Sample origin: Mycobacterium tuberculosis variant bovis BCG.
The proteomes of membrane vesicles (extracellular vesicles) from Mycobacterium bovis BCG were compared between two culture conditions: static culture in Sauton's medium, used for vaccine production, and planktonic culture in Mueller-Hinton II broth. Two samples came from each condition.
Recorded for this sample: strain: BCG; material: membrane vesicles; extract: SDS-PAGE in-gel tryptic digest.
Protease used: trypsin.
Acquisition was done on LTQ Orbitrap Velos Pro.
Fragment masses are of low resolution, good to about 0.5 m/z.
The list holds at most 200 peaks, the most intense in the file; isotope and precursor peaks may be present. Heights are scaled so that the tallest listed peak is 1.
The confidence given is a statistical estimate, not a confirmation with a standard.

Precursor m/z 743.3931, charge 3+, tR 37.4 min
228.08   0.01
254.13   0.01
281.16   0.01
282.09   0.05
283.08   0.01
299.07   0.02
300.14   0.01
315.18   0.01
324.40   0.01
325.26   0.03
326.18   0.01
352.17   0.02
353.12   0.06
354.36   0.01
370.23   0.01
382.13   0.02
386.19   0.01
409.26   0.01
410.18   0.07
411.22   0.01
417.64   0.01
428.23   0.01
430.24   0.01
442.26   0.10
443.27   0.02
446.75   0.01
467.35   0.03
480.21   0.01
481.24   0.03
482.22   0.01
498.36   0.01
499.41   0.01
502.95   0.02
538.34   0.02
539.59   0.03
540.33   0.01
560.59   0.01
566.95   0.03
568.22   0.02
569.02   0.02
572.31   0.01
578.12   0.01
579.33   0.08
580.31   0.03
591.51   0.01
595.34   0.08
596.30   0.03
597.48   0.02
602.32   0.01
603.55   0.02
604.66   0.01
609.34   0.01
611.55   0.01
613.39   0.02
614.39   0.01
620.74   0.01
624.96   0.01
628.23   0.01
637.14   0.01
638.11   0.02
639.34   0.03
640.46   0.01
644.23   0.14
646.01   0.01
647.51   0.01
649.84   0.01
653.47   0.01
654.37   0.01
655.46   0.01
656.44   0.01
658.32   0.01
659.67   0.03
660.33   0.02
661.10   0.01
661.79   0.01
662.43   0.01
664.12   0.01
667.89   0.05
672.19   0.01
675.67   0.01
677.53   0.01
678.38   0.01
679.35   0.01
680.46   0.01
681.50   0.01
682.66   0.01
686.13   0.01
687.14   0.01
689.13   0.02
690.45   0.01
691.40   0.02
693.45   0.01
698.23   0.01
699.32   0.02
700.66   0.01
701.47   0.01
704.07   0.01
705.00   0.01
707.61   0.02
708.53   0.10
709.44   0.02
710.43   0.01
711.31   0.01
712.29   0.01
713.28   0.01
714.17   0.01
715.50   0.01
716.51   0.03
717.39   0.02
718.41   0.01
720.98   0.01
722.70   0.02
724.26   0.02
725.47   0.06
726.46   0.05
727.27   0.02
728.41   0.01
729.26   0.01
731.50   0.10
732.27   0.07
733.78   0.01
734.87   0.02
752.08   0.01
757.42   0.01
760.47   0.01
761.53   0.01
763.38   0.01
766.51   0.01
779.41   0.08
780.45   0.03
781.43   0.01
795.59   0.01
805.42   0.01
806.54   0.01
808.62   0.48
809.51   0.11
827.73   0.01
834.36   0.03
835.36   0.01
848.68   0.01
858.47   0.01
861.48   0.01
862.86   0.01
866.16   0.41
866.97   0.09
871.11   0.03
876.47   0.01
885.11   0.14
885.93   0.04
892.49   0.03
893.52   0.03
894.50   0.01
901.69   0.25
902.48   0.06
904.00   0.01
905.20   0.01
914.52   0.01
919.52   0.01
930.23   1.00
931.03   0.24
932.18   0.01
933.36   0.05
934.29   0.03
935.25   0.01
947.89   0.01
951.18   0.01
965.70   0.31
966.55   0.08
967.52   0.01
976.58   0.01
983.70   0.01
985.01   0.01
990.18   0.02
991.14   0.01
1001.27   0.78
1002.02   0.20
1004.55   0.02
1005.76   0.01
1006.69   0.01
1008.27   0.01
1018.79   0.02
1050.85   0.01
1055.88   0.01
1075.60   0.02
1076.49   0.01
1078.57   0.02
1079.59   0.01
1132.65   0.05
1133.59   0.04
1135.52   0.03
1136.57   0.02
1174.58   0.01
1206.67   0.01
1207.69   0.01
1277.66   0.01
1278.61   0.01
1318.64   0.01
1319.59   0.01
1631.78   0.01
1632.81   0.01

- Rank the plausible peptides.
  QVAAGADPAAVAAGWLAEHPLGR
Probability: 0.99

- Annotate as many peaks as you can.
  930.23	y19++
1001.27	y21++
808.62	y16++
866.16	y17++
965.70	y20++
901.69	y18++
885.11	b19-H2O++
644.23	y20+++
442.26	y4+
708.53	y6+
779.41	y7+
579.33	y5+
410.18	b5-NH3+
725.47	b16++
353.12	b4-NH3+
667.89	y21+++
282.09	b3-NH3+
1132.65	b14-H2O+
1135.52	y10+
566.95	b14-H2O++
892.49	y8+
780.45	y7+ iso1
834.36	b10-H2O+
467.35	b11-H2O++
481.24	b6-NH3+
580.31	y5+ iso1
639.34	y12++
893.52	y8+ iso1
443.27	y4+ iso1
1075.60	b13-H2O+
990.18	b21-H2O++
502.95	b12-H2O++
1136.57	y10+ iso1
709.44	y6+ iso1
411.22	b5-NH3+ iso1
835.36	b10-H2O+ iso1
1076.49	b13-H2O+ iso1
482.22	b6-NH3+ iso1

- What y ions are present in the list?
  y4, y5, y6, y7, y8, y10, y12, y16, y17, y18, y19, y20 and y21.

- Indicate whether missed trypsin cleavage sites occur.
  None were missed.

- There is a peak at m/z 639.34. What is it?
  m/z 639.34 is due to y12++, that is, the last 12 residues (AAGWLAEHPLGR), charge 2+.